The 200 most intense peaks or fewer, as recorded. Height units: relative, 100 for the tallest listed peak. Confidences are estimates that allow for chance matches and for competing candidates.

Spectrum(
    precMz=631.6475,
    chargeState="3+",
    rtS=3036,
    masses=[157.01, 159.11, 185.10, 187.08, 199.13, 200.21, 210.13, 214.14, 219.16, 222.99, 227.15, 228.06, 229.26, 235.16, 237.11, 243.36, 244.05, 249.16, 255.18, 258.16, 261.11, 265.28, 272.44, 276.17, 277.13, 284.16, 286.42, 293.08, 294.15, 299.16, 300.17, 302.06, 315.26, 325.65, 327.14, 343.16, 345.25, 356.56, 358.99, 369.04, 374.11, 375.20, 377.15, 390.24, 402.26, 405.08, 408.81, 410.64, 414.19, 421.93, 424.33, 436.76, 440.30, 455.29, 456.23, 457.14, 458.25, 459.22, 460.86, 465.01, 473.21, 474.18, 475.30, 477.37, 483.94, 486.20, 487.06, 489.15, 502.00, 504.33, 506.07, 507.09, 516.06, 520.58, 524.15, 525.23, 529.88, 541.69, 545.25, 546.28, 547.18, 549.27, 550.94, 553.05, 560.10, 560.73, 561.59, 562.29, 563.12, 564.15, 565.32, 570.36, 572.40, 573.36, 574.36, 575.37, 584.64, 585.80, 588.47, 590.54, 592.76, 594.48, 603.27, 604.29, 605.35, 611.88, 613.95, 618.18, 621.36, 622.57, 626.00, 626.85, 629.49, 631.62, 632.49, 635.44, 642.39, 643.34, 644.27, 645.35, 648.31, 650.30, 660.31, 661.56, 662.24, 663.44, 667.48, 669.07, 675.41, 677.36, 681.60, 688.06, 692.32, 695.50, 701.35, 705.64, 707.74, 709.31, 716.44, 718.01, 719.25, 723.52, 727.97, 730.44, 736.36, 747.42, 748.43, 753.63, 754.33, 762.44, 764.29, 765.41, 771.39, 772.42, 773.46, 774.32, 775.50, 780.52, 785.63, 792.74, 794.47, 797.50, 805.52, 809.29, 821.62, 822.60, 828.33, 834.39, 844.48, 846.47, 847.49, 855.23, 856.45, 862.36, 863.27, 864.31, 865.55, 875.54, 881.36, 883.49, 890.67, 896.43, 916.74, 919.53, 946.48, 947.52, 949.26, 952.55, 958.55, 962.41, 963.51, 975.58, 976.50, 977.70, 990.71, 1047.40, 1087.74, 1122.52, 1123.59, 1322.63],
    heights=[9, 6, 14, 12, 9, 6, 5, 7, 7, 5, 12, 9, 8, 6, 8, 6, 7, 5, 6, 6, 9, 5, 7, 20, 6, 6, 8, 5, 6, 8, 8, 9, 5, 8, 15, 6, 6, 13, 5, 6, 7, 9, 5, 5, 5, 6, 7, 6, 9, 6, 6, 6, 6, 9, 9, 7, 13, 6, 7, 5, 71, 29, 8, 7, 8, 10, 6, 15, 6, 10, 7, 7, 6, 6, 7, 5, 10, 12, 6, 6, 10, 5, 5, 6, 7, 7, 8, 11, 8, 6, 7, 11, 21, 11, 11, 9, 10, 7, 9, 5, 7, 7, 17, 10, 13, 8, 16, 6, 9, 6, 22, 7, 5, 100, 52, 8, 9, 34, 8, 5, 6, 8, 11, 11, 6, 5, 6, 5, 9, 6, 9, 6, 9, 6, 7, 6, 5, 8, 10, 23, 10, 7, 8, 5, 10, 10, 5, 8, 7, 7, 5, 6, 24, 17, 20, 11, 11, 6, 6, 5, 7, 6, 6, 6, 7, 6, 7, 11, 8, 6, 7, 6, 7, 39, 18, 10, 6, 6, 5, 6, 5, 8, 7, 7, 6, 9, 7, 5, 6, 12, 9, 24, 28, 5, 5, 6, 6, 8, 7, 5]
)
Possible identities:
- HYIFEGDIFQAVPSNR	0.99
Mods: none | Cleavages seen: 8 of 15 | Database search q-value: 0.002 | Protein match: Anthranilate synthase component 1 (trpE, B8I0U7) | Protein positions: 231-246 | Observed mass: 1891.921 Da
Fragment annotation: y4 at 473.21, y5 at 572.40, y6 at 643.34, y7 at 771.39, b3 at 414.19, b6 at 747.42, b7 at 862.36, b8 at 975.58, b9 at 1122.52, y4-NH3 at 456.23, y4 M+1 at 474.18, y6 M+1 at 644.27, b6 M+1 at 748.43, b7 M+1 at 863.27, b9 M+1 at 1123.59

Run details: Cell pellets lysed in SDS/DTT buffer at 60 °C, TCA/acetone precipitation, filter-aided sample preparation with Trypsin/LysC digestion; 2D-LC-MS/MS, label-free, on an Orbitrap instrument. The sample: organism: Ruminiclostridium cellulolyticum + Desulfovibrio vulgaris + Methanospirillum hungatei + Methanosaeta concilii; strain: H10 + Hildenborough + JF-1 + GP6; material: cells (quad-culture cell pellet); medium: modified VM medium with 10 g/L cellulose. Digestion: trypsin. Spectra were recorded on LTQ Orbitrap Elite using HCD fragmentation. Low-resolution MS/MS; allow 0.5 m/z on fragment masses.